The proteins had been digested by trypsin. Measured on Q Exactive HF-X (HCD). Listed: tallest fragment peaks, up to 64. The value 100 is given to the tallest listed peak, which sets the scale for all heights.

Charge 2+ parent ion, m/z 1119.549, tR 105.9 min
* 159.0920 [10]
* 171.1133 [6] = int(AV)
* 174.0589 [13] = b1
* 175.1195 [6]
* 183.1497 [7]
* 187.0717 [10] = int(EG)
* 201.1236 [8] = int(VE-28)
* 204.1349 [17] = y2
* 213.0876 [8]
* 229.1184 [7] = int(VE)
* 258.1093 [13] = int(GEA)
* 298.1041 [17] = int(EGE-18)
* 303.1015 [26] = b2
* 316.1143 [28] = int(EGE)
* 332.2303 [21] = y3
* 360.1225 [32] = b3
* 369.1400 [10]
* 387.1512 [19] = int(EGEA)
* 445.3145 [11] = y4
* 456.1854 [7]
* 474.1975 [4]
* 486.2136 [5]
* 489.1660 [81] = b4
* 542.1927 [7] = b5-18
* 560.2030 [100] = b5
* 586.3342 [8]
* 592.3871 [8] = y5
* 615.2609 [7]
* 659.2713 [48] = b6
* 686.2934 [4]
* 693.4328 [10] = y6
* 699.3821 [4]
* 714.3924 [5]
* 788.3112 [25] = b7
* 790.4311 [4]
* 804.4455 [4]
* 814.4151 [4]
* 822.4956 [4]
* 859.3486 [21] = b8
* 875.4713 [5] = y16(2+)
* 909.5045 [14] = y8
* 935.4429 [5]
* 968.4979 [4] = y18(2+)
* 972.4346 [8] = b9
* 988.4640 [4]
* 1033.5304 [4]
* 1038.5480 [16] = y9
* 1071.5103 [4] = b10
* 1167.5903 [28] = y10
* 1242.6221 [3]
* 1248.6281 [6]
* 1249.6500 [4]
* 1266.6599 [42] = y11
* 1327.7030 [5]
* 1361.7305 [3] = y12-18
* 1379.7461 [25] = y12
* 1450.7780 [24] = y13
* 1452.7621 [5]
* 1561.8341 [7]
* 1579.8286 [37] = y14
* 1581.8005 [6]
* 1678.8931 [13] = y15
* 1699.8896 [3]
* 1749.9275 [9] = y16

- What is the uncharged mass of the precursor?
  Neutral mass: 2237.083 Da; formula: (m/z − 1.00728) × 2.

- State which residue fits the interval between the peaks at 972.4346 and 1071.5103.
  The peaks are 99.0757 apart, matching valine (V) with residue mass 99.0684.

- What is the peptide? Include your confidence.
  1. (ac)-MEGEAVEAIVEESETFIKGK (99%)

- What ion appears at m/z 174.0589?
  You are looking at b1 at m/z 174.0589, which corresponds to the first residue (M), charge 1+.

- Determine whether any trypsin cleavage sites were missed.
  1, namely after K18.

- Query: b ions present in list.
  b1, b2, b3, b4, b5, b6, b7, b8, b9 and b10.